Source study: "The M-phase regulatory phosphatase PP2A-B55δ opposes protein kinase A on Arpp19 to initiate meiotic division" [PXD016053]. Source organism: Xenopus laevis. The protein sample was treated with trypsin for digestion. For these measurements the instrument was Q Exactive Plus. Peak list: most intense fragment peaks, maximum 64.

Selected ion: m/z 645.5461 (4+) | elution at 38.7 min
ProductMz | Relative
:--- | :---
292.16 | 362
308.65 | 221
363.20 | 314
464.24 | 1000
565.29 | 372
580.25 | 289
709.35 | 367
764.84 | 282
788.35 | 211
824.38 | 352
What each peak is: 464.24 -> y4, 565.29 -> y5, 709.35 -> y7, 292.16 -> b2, 824.38 -> y8, 363.20 -> y3
Sequence: YKTEEDEEFKEVEVDGSTTSTR - 0.90
PTMs: none | Calculated mass: 2578.1559 Da | Precursor error: -0.2 ppm | Explained intensity: 73% | Backbone bonds with an ion: 6 of 21 | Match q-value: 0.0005 | Measured neutral mass: 2578.155 Da